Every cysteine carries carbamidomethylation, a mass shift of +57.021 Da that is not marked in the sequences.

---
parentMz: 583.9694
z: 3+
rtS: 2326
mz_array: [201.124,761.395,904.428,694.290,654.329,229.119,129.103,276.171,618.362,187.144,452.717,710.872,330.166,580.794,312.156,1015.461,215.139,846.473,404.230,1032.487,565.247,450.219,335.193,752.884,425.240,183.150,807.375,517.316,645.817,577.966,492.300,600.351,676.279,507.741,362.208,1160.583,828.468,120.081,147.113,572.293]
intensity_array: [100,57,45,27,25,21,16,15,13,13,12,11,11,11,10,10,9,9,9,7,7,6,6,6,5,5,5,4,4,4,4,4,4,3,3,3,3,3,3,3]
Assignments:
147.113 → y1 +K
335.193 → y3 +ST
450.219 → y4 +D
565.247 → y5 +D
694.290 → y6 +E
807.375 → y7 +I
904.428 → y8 +P
452.717 → y8^2
1032.487 → y9 +Q
1160.583 → y10 +K
580.794 → y10^2
654.329 → y11^2 +F
710.872 → y12^2 +L
761.395 → y13^2 +T
229.119 → b2 +DI
330.166 → b3 +T
846.473 → b7
129.103 → y1-H2O
676.279 → y6-H2O
1015.461 → y9-NH3
507.741 → y9-H2O^2
645.817 → y11-NH3^2
752.884 → y13-NH3^2
312.156 → b3-H2O
425.240 → b4-H2O
828.468 → b7-H2O
201.124 → a2
577.966 → precursor-H2O^3
187.144 → int. IT-CO
215.139 → int. IT
276.171 → int. FK
362.208 → int. TLF
404.230 → int. FKQ
517.316 → int. LFKQ
120.081 → imm. F
Candidate peptides: {"DITLFKQPIEDDSTK": "secure"}
PTMs: none
Elemental formula: C77H124N18O28
Precursor mass error: +1.8 ppm
Measured neutral mass: 1748.886 Da
Order taken from the database: D1-I2, S13-T14

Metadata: The sample: run type: standard. Ion dissociation was performed by HCD. No biological sample was used; the peptides were synthesised.